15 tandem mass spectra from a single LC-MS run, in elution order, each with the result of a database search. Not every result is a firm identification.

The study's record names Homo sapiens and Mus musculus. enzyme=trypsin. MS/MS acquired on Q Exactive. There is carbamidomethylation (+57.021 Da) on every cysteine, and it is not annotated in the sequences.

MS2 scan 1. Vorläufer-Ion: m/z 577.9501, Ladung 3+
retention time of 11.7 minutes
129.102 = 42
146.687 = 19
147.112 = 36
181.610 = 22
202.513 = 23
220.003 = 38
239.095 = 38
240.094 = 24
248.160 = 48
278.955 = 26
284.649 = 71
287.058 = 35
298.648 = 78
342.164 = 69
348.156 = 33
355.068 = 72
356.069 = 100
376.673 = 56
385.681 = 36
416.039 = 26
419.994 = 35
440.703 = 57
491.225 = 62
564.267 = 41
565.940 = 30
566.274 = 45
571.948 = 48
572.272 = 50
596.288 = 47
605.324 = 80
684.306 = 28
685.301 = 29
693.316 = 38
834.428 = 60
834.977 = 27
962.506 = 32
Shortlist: {"GRASSHSSQTQGGGSVTK": "very likely"}
Mods: none
Bond coverage: 8 of 17
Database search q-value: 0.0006
Species: Homo sapiens
Order taken from the database: G1-H6, T10-Q11, G12-S15
Peak assignments: y1-H2O at 129.102 | y1 at 147.112 | y2 at 248.160 | b6++ at 298.648 | b7++ at 342.164 | b8-H2O++ at 376.673 | b8++ at 385.681 | b9-H2O++ at 440.703 | b10-H2O++ at 491.225 | b11++ at 564.267 | p-H2O+++ at 571.948 | p-NH3+++ at 572.272 | b6 at 596.288 | y7 at 605.324 | b15-H2O++ at 684.306 | b15++ at 693.316 | y9 at 834.428

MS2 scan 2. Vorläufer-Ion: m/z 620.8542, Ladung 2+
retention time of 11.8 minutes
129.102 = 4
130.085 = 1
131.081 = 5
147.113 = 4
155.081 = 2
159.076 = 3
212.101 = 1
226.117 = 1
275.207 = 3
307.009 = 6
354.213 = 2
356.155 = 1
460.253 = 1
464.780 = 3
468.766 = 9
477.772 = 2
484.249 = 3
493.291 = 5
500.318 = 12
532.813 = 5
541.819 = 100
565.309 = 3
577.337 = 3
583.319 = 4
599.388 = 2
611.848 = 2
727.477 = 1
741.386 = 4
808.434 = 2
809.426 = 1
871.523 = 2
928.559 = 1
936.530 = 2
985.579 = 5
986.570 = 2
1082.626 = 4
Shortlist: {"SAPGGGSKVPQKK": "near certain"}
Mods: none
Bond coverage: 10 of 12
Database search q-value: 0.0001
Species: Homo sapiens
Order taken from the database: G6-S7, P10-Q11
Peak assignments: y1-H2O at 129.102 | y1-NH3 at 130.085 | a2 at 131.081 | y1 at 147.113 | PG internal at 155.081 | b2 at 159.076 | PGG internal at 212.101 | PQ internal at 226.117 | y2 at 275.207 | PQK internal at 354.213 | PGGGS internal at 356.155 | y9++ at 464.780 | PGGGSK internal at 484.249 | y10++ at 493.291 | y4 at 500.318 | y11-H2O++ at 532.813 | y11++ at 541.819 | y12++ at 577.337 | y5 at 599.388 | p-H2O++ at 611.848 | y6 at 727.477 | b9 at 741.386 | y8 at 871.523 | y9 at 928.559 | y10 at 985.579 | y11 at 1082.626

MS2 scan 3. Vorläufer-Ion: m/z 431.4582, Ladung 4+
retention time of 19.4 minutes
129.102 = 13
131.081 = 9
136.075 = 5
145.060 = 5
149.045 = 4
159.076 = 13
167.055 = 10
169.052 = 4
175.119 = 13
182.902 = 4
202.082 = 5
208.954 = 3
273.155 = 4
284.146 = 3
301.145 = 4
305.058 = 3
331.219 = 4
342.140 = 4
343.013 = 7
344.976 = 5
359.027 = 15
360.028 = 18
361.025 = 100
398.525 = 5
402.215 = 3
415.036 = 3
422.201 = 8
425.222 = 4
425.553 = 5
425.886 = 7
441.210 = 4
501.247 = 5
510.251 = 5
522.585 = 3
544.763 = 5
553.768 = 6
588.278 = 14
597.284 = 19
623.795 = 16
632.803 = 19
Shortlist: {"TGSGGVASSSESNRDRR": "near certain"}
Mods: none
Bond coverage: 8 of 16
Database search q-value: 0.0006
Order taken from the database: T1-G2, S3-V6, S10-E11, S12-D15
Peak assignments: a2 at 131.081 | b2 at 159.076 | y1 at 175.119 | GSG internal at 202.082 | y2 at 331.219 | b5-H2O at 342.140 | y10+++ at 398.525 | y6++ at 402.215 | y11+++ at 422.201 | b6-H2O at 441.210 | y8-H2O++ at 501.247 | y8++ at 510.251 | y9-H2O++ at 544.763 | y9++ at 553.768 | y10-H2O++ at 588.278 | y10++ at 597.284 | y11-H2O++ at 623.795 | y11++ at 632.803

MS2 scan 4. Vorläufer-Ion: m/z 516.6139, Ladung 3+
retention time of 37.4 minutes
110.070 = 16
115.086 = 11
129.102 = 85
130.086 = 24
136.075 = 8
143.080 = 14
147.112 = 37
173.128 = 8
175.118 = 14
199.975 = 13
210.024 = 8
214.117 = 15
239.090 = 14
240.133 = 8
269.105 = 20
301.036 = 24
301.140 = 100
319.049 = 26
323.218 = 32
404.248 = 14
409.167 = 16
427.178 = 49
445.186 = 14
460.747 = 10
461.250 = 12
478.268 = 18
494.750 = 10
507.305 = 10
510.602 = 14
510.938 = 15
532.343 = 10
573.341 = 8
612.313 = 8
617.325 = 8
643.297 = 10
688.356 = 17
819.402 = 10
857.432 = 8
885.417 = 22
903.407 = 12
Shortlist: {"DGTEKEKDIKGLSK": "very likely"}
Mods: none
Bond coverage: 6 of 13
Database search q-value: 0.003
Species: Homo sapiens
Order taken from the database: G2-E4, K5-D8, G11-S13
Peak assignments: y1-H2O at 129.102 | y1-NH3 at 130.086 | y1 at 147.112 | y6++ at 323.218 | y4 at 404.248 | y13+++ at 478.268 | p-H2O+++ at 510.602 | p-NH3+++ at 510.938 | y5 at 532.343 | y10++ at 573.341 | b8 at 903.407

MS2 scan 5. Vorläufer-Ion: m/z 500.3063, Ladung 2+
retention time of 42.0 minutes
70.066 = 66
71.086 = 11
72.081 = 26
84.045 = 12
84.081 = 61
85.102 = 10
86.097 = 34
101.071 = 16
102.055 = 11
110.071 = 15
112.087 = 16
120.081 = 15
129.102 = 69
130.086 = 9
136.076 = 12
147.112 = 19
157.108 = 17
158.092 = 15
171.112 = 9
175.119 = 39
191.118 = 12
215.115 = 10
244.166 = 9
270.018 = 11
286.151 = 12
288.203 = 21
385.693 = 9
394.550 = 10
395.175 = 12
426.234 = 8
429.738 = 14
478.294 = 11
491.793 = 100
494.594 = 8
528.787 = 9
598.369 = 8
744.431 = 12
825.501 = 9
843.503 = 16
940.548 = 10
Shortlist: {"RVAAVTVAGR": "very likely"}
Mods: none
Bond coverage: 4 of 9
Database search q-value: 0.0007
Order taken from the database: A3-T6, V7-G9
Peak assignments: imm. V at 72.081 | imm. R-NH3 at 112.087 | y1-H2O at 157.108 | y1-NH3 at 158.092 | y1 at 175.119 | y2-NH3 at 215.115 | y3-NH3 at 286.151 | p-NH3++ at 491.793 | b6 at 598.369 | y8 at 744.431 | b9 at 825.501 | y9 at 843.503

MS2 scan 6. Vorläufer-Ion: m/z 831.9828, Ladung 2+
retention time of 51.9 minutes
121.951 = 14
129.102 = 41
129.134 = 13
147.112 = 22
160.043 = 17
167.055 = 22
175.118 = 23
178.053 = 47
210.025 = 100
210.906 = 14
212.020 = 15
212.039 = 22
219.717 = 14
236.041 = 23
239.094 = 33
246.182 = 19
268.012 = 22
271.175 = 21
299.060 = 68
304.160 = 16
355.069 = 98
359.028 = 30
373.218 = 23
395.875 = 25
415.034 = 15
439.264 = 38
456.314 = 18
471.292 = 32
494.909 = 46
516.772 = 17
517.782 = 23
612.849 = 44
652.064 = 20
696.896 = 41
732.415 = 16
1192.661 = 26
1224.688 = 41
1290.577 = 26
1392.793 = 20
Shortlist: {"KAAPAPGKVGDVTPQVK": "very likely"}
Mods: none
Bond coverage: 6 of 16
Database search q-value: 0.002
Species: Homo sapiens
Order taken from the database: K1-A2, P4-A5, P6-T13, P14-Q15
Peak assignments: y1-H2O at 129.102 | y1 at 147.112 | y2 at 246.182 | b3 at 271.175 | b5 at 439.264 | y4 at 471.292 | y12++ at 612.849 | y14++ at 696.896 | y15++ at 732.415 | b13 at 1192.661 | y12 at 1224.688 | y14 at 1392.793

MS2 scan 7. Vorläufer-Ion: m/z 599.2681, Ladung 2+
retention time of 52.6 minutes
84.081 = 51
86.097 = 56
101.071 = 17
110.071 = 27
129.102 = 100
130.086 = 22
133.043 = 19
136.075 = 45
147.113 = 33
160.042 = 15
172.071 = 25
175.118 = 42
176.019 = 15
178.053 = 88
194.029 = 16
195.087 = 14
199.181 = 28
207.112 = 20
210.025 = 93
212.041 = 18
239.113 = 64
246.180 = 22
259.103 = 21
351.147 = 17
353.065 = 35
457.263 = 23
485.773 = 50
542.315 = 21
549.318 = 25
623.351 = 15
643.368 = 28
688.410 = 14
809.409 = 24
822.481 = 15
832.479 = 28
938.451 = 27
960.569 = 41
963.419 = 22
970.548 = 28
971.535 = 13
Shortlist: {"YACCPGWKR": "very likely"}
Mods: only the fixed ones
Bond coverage: 3 of 8
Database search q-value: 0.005
Order taken from the database: Y1-A2, P5-K8
Peak assignments: imm. K-NH3 at 84.081 | imm. C(cam) at 133.043 | imm. Y at 136.075 | y1 at 175.118 | a2 at 207.112 | y5 at 643.368 | y7 at 963.419

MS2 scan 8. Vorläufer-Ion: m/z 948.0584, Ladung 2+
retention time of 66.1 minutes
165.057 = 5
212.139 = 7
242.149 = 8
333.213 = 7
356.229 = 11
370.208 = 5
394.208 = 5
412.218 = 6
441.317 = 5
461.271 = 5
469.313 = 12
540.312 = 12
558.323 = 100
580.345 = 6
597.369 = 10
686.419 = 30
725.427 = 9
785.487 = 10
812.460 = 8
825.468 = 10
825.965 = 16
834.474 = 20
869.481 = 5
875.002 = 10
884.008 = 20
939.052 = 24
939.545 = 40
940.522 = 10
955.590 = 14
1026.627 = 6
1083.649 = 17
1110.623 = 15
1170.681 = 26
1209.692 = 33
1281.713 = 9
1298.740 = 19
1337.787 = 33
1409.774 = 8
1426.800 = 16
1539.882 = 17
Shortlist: {"KKMMLTHLVVRPGLGSK": "very likely"}
Mods: none
Bond coverage: 4 of 16
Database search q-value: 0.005
Order taken from the database: K2-R11, G13-S16
Peak assignments: PGLGS internal at 412.218 | y5 at 461.271 | y6-H2O at 540.312 | y6 at 558.323 | b16++ at 875.002 | y16++ at 884.008 | p-H2O++ at 939.052 | p-NH3++ at 939.545 | b11 at 1337.787

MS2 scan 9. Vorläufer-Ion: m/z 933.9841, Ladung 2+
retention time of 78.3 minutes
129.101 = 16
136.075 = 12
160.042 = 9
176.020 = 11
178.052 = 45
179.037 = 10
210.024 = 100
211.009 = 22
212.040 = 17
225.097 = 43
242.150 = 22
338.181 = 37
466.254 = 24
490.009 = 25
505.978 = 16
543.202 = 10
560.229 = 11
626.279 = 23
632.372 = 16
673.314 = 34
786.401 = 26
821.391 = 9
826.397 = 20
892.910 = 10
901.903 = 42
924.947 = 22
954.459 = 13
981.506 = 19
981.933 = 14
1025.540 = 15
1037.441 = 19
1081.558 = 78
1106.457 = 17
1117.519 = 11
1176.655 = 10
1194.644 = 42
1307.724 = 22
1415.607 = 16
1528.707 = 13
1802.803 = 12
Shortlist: {"DSDNKILPAAALASEHSK": "toss-up"}
Peak assignments: y1-H2O at 129.101 | b5-NH3 at 543.202 | b5 at 560.229 | b6 at 673.314 | b7 at 786.401 | y11 at 1081.558 | y12 at 1194.644 | y13 at 1307.724
Apparently also in the isolation window: SHLLNCCPHDVLSGTR (2+, m/z 933.44): b2 at 225.097 | b3 at 338.181 | y6 at 632.372 | y9 at 981.506 | y12 at 1415.607

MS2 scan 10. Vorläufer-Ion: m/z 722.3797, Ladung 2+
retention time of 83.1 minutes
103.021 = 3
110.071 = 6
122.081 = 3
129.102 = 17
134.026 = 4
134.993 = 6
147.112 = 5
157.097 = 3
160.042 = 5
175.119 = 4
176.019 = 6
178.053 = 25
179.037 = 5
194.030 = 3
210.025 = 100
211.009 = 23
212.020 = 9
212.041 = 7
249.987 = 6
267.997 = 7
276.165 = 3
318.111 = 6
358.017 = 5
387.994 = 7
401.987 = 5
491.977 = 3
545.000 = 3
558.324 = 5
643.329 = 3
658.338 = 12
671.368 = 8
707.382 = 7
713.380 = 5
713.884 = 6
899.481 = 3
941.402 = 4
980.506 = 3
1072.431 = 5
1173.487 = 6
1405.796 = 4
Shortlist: {"AMDVKLDPALQDK": "very likely"}
Mods: none
Bond coverage: 4 of 12
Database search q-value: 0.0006
Order taken from the database: A1-D3, V4-K5, L6-D7, P8-D12
Peak assignments: y1-H2O at 129.102 | y1 at 147.112 | b3 at 318.111 | y6 at 671.368 | p-H2O++ at 713.380 | p-H2O++ isotope at 713.884 | y8 at 899.481

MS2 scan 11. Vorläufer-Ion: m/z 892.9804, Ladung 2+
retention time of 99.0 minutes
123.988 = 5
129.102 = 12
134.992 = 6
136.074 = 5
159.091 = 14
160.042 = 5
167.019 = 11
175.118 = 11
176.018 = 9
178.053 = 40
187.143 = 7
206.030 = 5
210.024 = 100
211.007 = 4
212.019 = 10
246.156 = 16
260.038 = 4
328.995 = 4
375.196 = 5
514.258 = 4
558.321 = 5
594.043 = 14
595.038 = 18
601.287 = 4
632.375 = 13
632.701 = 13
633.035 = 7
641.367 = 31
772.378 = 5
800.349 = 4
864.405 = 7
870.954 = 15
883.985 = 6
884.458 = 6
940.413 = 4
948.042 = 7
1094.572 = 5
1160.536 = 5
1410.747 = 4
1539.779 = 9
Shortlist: {"TISSDAVLQRLPEEAR": "very likely"}
Mods: none
Bond coverage: 5 of 15
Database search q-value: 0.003
Species: Homo sapiens
Order taken from the database: T1-L11
Peak assignments: y1 at 175.118 | a2 at 187.143 | y2 at 246.156 | y3 at 375.196 | y5 at 601.287 | b12++ at 641.367 | p-H2O++ at 883.985 | p-NH3++ at 884.458 | y9-NH3 at 1094.572 | b13 at 1410.747 | b14 at 1539.779

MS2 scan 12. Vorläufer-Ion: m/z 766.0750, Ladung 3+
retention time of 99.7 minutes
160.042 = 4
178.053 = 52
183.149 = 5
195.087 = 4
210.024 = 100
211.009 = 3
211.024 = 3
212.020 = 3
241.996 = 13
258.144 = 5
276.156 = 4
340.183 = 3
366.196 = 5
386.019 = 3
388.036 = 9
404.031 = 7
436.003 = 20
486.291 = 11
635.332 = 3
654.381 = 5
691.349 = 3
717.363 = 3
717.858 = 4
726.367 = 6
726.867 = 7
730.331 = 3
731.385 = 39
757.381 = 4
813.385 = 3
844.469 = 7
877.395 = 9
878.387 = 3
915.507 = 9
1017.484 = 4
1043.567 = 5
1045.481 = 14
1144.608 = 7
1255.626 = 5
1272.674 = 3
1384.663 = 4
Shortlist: {"HGYEKPTPIQTQAIPAIMSGR isolated at M+1": "very likely"}
Mods: none
Bond coverage: 8 of 20
Order taken from the database: H1-G2, Y3-T7, P8-I9, P15-R21
Peak assignments: b2 at 195.087 | y7++ at 366.196 | b13-H2O++ at 717.363 | b13-NH3++ at 717.858 | b13++ at 726.367 | b13++ isotope at 726.867 | y7 at 731.385 | b7 at 813.385 | y8 at 844.469 | y9 at 915.507 | y10 at 1043.567 | y11 at 1144.608 | y12 at 1272.674

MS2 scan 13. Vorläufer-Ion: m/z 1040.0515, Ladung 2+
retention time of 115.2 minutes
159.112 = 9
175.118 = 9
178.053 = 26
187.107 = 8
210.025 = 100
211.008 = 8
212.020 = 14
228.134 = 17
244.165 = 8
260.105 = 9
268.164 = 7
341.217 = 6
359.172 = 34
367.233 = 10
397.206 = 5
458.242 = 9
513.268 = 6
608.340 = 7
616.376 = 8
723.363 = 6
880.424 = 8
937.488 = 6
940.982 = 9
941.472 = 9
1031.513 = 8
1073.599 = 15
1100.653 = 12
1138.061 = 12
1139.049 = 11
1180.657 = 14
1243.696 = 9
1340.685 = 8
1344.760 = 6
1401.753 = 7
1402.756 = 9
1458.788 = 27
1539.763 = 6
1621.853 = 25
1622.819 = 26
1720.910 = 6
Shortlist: {"VVCVYGGTGISEQIAELKR": "near certain"}
Mods: only the fixed ones
Bond coverage: 10 of 18
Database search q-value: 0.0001
Order taken from the database: G9-I10, S11-I14, A15-K18
Peak assignments: y1 at 175.118 | b3 at 359.172 | b4 at 458.242 | y5 at 616.376 | y17++ at 940.982 | y9 at 1073.599 | y11 at 1243.696 | y12 at 1344.760 | y13 at 1401.753 | y13 isotope at 1402.756 | y14 at 1458.788 | y15 at 1621.853 | y16 at 1720.910

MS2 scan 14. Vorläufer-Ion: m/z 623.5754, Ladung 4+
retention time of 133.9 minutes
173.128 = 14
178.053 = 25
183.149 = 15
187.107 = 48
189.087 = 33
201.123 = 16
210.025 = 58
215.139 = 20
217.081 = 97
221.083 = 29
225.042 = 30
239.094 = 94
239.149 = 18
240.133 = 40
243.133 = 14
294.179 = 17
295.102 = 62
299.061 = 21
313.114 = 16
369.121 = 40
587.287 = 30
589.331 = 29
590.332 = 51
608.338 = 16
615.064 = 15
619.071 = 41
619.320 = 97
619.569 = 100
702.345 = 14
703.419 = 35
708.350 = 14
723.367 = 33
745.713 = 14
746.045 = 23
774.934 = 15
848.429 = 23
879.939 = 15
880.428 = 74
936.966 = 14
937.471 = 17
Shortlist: {"QKLEEDAEMKSLEEKIGCLLK": "toss-up"}
Peak assignments: b2-H2O at 239.149 | b2-NH3 at 240.133 | y5 at 590.332 | p-H2O++++ at 619.071 | p-NH3++++ at 619.320 | p-NH3++++ isotope at 619.569 | y6 at 703.419 | y19+++ at 745.713 | y19+++ isotope at 746.045 | y13++ at 774.934

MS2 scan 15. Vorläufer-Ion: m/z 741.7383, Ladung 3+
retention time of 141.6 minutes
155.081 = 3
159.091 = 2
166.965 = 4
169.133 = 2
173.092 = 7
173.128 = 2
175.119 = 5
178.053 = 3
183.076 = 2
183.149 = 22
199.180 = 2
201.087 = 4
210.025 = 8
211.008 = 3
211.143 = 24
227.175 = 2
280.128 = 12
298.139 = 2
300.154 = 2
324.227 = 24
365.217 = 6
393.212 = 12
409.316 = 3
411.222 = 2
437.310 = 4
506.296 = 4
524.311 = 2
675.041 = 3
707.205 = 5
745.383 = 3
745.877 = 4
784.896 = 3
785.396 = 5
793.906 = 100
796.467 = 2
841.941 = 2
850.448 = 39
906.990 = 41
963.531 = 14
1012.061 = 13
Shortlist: {"EAPLLLPSWVQELWETRR": "very likely"}
Mods: none
Bond coverage: 7 of 17
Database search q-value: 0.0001
Species: Homo sapiens
Order taken from the database: E1-A2, S8-R17
Peak assignments: imm. W at 159.091 | a2 at 173.092 | y1 at 175.119 | b2-H2O at 183.076 | PL-CO internal at 183.149 | LL-CO internal at 199.180 | b2 at 201.087 | PL internal at 211.143 | LL internal at 227.175 | b3-H2O at 280.128 | b3 at 298.139 | PLL internal at 324.227 | b4-H2O at 393.212 | b4 at 411.222 | PLLL internal at 437.310 | b5-H2O at 506.296 | b5 at 524.311 | y16+++ at 675.041 | y11++ at 745.383 | y12-H2O++ at 784.896 | y12-NH3++ at 785.396 | y12++ at 793.906 | y13-NH3++ at 841.941 | y13++ at 850.448 | y14++ at 906.990 | y15++ at 963.531 | y16++ at 1012.061